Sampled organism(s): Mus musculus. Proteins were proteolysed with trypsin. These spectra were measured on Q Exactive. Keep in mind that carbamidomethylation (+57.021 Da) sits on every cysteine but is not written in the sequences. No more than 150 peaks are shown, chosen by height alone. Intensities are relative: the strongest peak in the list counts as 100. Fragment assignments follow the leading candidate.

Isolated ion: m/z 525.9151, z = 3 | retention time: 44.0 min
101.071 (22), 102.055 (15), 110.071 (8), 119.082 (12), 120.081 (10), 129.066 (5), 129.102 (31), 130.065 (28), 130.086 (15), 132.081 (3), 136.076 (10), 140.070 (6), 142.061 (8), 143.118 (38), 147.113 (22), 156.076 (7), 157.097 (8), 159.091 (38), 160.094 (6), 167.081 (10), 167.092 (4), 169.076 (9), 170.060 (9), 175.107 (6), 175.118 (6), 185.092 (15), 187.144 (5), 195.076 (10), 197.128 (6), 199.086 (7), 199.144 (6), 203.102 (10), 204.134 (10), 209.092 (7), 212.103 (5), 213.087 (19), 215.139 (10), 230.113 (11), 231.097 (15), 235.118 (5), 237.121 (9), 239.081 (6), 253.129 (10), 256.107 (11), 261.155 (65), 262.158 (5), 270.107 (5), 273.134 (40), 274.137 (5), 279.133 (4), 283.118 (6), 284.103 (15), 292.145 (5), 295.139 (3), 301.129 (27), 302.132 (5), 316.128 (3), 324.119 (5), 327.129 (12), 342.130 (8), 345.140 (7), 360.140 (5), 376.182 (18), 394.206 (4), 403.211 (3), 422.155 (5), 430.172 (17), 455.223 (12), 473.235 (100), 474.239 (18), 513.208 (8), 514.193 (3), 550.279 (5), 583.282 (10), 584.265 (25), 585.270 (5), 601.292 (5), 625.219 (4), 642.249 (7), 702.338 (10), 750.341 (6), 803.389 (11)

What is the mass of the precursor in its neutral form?
Mass (neutral) 1574.723 Da, computed as (m/z − 1.00728) × 3.

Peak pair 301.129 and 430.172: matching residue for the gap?
The distance between the peaks is 129.043, which fits the residue mass of glutamate (E), 129.043.

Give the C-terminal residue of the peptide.
Lysine, symbol K.

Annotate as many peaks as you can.
y1 +K = 147.11, y2 +G = 204.13, y3 +G = 261.16, y4 +D = 376.18, y5 +P = 473.24, y5++ = 237.12, y6 +Q = 601.29, y7 +T = 702.34, y8 +T = 803.39, b2 +NW = 301.13, b3 +E = 430.17, y1-H2O = 129.10, y1-NH3 = 130.09, y5-H2O = 455.22, y6-H2O = 583.28, y6-NH3 = 584.27, y6-H2O++ = 292.15, b2-H2O = 283.12, b2-NH3 = 284.10, b4-H2O = 513.21, b4-NH3 = 514.19, b5-H2O = 642.25, a2 = 273.13, internal TT-CO = 175.11, internal PD-CO = 185.09, internal IT-CO = 187.14, internal IT-H2O = 197.13, internal TT = 203.10, internal TQ-H2O = 212.10, internal PD = 213.09, internal IT = 215.14, internal TQ = 230.11, internal ET = 231.10, internal PDG = 270.11, internal WE = 316.13, internal PDGG = 327.13, internal ETE-H2O = 342.13, internal ETE = 360.14, Imm-Q = 101.07, Imm-E = 102.06, Imm-W = 159.09, Imm-W iso1 = 160.09, y3 iso1 = 262.16, a2 iso1 = 274.14, b2 iso1 = 302.13, y5 iso1 = 474.24, y6-NH3 iso1 = 585.27

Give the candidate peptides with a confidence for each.
NWETEITTQPDGGK (0.99)

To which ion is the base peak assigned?
m/z 473.235, ion y5, the last 5 residues (PDGGK), charge 1+.

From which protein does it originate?
Tetranectin (Clec3b, P43025), residues 156 to 169.

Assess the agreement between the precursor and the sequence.
Calculated m/z: 525.9144; error: +1.4 ppm.